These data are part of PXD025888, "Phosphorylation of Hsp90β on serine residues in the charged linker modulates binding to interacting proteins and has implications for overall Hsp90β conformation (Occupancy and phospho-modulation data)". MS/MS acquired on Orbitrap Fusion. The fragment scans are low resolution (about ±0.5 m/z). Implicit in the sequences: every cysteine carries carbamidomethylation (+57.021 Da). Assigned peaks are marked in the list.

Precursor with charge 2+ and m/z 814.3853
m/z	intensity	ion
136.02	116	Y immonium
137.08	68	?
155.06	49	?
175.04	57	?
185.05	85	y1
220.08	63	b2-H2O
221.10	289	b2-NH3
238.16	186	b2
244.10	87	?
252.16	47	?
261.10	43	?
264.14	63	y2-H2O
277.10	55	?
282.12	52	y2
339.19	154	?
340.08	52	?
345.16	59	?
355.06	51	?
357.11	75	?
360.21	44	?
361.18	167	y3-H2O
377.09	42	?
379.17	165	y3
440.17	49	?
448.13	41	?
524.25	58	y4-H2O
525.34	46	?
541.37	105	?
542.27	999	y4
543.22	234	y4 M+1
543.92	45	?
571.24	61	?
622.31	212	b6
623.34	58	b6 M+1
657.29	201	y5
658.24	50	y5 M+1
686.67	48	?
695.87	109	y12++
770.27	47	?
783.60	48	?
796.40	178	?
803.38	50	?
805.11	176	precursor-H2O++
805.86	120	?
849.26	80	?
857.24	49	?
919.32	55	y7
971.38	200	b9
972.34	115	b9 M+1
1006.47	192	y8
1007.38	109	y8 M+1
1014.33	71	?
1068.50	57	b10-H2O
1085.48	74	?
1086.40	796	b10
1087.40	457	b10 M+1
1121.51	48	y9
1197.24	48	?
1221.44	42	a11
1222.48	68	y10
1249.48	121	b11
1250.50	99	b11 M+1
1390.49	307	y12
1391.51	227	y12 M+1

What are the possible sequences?
AR(+10)PATDSFDDYPPR(+10), 99%

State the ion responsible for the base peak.
You are looking at y4 at m/z 542.27, which corresponds to the last 4 residues (YPPR), charge 1+.

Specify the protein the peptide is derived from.
Eukaryotic translation initiation factor 4B (EIF4B, P23588), residues 201 to 214.

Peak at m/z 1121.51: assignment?
m/z 1121.51 is identified as y9, representing the last 9 residues (DSFDDYPPR), charge 1+.